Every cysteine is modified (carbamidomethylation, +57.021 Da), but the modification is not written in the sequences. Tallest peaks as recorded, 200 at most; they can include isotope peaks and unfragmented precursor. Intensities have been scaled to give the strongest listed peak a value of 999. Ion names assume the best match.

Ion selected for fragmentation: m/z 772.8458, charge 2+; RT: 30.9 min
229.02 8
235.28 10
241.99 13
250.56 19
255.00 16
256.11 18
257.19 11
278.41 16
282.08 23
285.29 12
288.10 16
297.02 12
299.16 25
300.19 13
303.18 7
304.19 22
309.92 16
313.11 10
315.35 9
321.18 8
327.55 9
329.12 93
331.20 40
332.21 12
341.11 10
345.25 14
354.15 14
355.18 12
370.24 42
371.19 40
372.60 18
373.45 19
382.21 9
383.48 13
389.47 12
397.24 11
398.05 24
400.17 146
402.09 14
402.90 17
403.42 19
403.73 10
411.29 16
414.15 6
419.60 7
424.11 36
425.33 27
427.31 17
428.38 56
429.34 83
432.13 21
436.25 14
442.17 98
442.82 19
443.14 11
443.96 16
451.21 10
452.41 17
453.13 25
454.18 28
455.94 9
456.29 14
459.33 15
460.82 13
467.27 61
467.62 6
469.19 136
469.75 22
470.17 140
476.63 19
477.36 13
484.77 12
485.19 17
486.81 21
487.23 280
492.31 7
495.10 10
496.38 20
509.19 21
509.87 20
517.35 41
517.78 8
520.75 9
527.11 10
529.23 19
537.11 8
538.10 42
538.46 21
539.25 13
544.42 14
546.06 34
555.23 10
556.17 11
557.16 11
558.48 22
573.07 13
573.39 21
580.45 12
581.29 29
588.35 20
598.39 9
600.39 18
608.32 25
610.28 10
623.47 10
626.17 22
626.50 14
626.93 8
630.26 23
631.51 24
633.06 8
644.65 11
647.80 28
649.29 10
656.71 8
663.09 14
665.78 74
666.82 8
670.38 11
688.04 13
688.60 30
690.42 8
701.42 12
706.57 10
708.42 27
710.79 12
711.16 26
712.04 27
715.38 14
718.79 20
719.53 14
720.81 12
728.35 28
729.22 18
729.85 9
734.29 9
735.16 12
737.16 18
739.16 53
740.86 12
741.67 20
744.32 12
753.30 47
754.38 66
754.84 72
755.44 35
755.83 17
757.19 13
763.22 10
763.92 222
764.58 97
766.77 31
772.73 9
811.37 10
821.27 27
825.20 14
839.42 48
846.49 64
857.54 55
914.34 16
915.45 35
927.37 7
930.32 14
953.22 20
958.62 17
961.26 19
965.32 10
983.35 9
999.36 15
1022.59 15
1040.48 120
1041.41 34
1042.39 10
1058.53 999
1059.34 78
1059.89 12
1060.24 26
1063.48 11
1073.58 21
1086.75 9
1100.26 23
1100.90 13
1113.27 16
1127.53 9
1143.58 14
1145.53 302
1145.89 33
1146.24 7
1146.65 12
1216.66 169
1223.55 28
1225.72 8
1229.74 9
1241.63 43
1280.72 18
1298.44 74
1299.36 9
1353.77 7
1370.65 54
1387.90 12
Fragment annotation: y(2) 304.19, y(4) 517.35, y(8) 846.49, y(10) 1058.53, y(11) 1145.53, y(11)++ 573.39, y(12) 1216.66, b(3) 329.12, b(4) 400.17, b(5) 487.23, b(9) 857.54, b(13) 1241.63, b(14) 1370.65, y(10)-H2O 1040.48, b(5)-H2O 469.19, b(5)-NH3 470.17, b(9)-H2O 839.42, b(13)-H2O 1223.55, a(8) 728.35, precursor-H2O++ 763.92, y(10) isotope 1059.34
Suggested sequence: DVNASPDGTGNNVER [0.99]
Mods: none; Chemical formula: C60H97N21O27; Error: -6.0 ppm; Matched intensity: 47%; Backbone bonds with an ion: 8 of 14; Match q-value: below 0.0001; Source protein: Band 7 domain-containing protein (AB1Y20_005314, A0AB34J5H4); Protein's organism: Prymnesium parvum; Measured neutral mass: 1543.677 Da; Stretches of unproven order: D1-N3, P6-D7, G8-T9, G10-N11, N12-V13

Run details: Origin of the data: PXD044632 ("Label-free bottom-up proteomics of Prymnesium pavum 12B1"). Sample species: Prymnesium parvum. Conditions of this sample: strain: 12B1; material: lyophilized cell pellet; extract: tryptic peptides (urea/SDS lysate). The enzyme used for digestion was trypsin. Mass spectrometer: Orbitrap Fusion. Fragmentation method: CID. Fragments were measured at unit resolution, so match them within 0.5 m/z.